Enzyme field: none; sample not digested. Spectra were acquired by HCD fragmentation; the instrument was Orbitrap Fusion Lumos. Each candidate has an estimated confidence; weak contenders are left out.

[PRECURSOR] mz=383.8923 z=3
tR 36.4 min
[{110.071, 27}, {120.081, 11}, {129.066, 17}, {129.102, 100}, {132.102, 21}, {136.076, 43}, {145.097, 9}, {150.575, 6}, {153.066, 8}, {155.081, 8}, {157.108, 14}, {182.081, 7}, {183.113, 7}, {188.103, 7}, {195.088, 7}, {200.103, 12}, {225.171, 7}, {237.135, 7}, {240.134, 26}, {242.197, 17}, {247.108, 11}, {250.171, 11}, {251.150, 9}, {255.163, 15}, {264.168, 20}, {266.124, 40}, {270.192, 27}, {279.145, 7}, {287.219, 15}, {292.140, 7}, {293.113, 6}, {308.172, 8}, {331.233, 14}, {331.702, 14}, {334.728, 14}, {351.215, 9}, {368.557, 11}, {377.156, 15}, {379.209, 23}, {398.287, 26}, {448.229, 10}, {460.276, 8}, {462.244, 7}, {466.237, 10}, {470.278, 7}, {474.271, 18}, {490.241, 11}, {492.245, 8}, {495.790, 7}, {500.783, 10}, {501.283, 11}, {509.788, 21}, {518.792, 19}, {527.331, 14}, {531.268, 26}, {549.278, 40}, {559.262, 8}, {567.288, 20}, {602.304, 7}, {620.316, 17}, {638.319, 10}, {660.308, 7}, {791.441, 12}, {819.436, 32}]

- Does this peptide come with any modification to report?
  Modifications to report: none.

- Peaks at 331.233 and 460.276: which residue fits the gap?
  Subtraction gives 129.043, which matches the residue mass of glutamate (E) (129.043).

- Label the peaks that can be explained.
  132.102 y1; 136.076 immonium Y; 242.197 a2; 255.163 b4-H2O++; 264.168 b4++; 270.192 b2; 331.233 y3; 398.287 b3; 460.276 y4; 474.271 b7++; 492.245 internal YEKA; 500.783 b8-H2O++; 501.283 b8-H2O++ 13C; 509.788 b8++; 527.331 b4; 791.441 a6; 819.436 b6

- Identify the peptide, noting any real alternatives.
  RLKEYEKAL
Match confidence: 0.99

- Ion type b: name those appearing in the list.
  b2, b3, b4, b6, b7 and b8.

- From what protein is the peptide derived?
  Mitochondrial fission 1 protein (FIS1, Q9Y3D6), residues 83 to 91.